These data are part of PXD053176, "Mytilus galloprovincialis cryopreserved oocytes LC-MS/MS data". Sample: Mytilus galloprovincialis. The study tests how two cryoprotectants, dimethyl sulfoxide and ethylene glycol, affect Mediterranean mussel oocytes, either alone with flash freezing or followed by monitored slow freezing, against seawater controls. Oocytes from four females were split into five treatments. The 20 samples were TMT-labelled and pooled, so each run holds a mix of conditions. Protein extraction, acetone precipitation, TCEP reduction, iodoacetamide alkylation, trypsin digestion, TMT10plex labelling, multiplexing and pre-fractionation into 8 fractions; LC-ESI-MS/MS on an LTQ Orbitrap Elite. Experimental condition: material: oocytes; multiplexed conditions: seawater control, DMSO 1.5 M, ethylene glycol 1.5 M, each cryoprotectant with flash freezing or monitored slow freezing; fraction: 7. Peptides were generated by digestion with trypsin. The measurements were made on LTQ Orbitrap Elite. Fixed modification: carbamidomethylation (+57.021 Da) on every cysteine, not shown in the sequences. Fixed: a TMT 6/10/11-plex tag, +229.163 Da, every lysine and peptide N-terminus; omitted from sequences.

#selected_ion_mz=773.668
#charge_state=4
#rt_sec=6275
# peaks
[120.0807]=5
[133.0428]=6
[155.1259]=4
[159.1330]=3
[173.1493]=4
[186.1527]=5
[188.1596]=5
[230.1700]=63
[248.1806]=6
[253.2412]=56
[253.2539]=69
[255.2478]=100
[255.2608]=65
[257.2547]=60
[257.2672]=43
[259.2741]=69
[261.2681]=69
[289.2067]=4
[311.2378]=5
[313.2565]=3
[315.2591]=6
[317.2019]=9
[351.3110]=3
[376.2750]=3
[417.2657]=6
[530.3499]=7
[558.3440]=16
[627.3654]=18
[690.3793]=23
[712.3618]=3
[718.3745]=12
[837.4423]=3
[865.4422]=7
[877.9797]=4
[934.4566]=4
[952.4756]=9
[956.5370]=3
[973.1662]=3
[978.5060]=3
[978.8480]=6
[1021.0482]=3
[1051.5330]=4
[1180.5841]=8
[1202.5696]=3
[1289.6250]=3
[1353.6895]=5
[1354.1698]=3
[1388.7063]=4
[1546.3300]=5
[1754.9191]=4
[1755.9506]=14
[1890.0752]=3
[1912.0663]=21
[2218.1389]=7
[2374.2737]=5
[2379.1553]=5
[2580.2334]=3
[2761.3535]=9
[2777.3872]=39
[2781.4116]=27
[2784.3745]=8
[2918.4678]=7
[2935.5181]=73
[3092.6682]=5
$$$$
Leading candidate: SQICFSVEPVKECKPGCK with a sodium ion in place of a proton (+21.982 Da) (unlocalised) [0.40]
Identified fragments:
imm(F) 120.08
imm(C(cam)) 133.04
whole tag 230.17
a1 289.21
b1 317.20
y1 376.28
a2 417.27
a3 530.35
b3 558.34
y4 690.38
b4 718.37
a5 837.44
b5 865.44
b6-H2O 934.46
b6 952.48
y10 2+ 956.54
b7 1051.53
b8 1180.58
precursor 2+ 1546.33
y10 1912.07
y14 2374.27